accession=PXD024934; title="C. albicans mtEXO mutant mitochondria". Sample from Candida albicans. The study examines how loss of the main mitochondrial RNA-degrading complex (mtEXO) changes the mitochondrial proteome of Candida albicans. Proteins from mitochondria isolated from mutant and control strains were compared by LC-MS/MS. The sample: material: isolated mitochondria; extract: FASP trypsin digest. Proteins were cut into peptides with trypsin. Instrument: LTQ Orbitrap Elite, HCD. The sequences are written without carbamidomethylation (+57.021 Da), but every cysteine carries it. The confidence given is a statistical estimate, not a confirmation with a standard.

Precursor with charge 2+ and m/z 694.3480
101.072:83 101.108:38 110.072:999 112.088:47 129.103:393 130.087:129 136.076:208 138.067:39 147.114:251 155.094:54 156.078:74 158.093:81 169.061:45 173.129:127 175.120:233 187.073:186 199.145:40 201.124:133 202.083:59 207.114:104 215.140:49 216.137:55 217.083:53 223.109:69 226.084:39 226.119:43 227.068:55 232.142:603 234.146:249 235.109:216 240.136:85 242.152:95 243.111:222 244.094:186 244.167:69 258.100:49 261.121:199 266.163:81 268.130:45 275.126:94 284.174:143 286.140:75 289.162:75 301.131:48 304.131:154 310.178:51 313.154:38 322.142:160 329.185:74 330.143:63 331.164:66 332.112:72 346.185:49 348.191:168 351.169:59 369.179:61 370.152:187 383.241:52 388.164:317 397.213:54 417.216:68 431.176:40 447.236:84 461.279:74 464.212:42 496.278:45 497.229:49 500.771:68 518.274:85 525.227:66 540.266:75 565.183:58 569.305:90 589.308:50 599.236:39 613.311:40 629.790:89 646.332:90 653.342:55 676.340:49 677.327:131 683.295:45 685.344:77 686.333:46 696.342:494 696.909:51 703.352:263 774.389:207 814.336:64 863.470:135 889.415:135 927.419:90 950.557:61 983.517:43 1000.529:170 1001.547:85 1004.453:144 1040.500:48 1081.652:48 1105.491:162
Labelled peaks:
* 147.114 = y1 +K
* 234.146 = y2 +S
* 348.191 = y3 +N
* 461.279 = y4 +L
* 863.470 = y8
* 1000.529 = y9 +H
* 500.771 = y9^2
* 569.305 = y10^2 +H
* 388.164 = b3 +SYH
* 525.227 = b4 +H
* 683.295 = b6 +GT
* 814.336 = b7 +M
* 927.419 = b8 +L
* 464.212 = b8^2
* 1040.500 = b9 +L
* 129.103 = y1-18
* 130.087 = y1-17
* 216.137 = y2-18
* 331.164 = y3-17
* 370.152 = b3-18
* 223.109 = a2
* 497.229 = a4
* 685.344 = prec-18^2
* 101.108 = imm(K)
* 110.072 = imm(H)
* 136.076 = imm(Y)
Interpretation: SYHHGTMLLNSK [0.99]
Modified residues: none | Precursor error: +7.2 ppm | Explained intensity: 36% | Species: Candida albicans | Stretches of unproven order: S1-Y2, G5-T6